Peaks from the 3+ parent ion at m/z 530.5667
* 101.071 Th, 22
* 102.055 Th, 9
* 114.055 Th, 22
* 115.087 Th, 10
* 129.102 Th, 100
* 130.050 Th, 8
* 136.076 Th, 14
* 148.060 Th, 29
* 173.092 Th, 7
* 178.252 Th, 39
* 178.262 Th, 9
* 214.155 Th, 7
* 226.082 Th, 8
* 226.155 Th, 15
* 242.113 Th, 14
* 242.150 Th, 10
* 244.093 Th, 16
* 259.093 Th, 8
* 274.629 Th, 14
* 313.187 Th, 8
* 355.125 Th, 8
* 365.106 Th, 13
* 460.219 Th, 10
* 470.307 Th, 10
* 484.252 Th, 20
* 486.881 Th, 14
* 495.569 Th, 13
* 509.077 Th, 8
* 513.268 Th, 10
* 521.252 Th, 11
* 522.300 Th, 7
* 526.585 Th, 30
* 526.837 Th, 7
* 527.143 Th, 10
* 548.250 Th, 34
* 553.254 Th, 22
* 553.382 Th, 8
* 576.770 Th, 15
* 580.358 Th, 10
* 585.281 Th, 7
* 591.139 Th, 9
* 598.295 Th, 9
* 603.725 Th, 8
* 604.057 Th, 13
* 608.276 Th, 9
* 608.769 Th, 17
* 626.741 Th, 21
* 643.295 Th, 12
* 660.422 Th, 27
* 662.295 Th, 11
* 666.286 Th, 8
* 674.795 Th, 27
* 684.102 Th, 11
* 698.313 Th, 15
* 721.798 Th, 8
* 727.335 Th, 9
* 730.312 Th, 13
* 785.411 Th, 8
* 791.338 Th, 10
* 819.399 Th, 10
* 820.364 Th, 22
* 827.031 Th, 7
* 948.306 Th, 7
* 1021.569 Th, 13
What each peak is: 148.060 y1, 548.250 y4, 274.629 y4²⁺, 662.295 y5, 791.338 y6, 460.219 y7²⁺, 553.254 y9²⁺, 674.795 y11²⁺, 114.055 b1, 242.113 b2, 130.050 y1-H2O, 484.252 y4-CH4SO, 598.295 y5-CH4SO, 727.335 y6-CH4SO, 521.252 y9-CH4SO²⁺, 608.276 y10-H2O²⁺, 608.769 y10-NH3²⁺, 666.286 y11-NH3²⁺, 730.312 y12-NH3²⁺, 101.071 immonium Q, 102.055 immonium E
First choice: [Acetyl]-AQDQGEKENPM[Oxidation]RE - confident, 99%
Modified residues: acetylation on the N-terminus and oxidation on M11
Chemical formula: C62H100N20O27S
Theoretical neutral mass: 1588.6787 Da
Error: -0.3 ppm
Bonds covered: 8 of 12
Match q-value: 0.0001

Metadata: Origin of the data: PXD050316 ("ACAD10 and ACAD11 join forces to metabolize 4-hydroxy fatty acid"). organism=Homo sapiens. Sample details: material: cell lysate affinity pull-down; extract: anti-HA pull-down. Cleavage enzyme: Glu-C. MS2 spectra: HCD, acquired on Orbitrap Fusion Lumos.